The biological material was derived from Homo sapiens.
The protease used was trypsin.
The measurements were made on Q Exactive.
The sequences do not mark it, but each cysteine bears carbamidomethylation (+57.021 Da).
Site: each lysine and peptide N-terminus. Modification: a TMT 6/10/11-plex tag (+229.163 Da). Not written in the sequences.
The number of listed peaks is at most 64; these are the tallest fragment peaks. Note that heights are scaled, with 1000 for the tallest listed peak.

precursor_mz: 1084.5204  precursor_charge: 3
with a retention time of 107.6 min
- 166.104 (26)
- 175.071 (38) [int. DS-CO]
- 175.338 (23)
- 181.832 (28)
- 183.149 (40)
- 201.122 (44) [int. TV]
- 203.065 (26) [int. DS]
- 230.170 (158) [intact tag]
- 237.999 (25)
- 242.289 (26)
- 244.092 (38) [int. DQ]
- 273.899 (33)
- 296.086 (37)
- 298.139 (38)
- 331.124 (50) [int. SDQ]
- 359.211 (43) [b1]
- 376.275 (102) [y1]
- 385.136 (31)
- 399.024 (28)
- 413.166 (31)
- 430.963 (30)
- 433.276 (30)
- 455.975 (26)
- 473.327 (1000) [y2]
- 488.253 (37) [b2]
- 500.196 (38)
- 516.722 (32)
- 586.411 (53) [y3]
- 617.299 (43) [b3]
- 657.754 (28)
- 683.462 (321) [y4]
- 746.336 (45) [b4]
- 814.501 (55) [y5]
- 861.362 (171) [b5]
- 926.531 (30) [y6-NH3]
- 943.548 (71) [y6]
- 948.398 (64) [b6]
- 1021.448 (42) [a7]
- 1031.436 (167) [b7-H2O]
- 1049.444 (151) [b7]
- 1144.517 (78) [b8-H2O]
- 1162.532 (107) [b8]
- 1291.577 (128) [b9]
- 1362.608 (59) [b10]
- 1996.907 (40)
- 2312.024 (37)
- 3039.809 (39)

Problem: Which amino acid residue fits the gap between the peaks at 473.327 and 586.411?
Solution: The distance between the peaks is 113.084, which fits the residue mass of leucine or isoleucine (L/I), 113.084.

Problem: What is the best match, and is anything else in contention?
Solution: EEEEDSTIEASDQVSDDTVEMPLPK 0.99

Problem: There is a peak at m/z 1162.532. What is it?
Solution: The peak at m/z 1162.532 is b8: the first 8 residues (EEEEDSTI), charge 1+.

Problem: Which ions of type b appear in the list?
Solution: b1, b2, b3, b4, b5, b6, b7, b8, b9 and b10.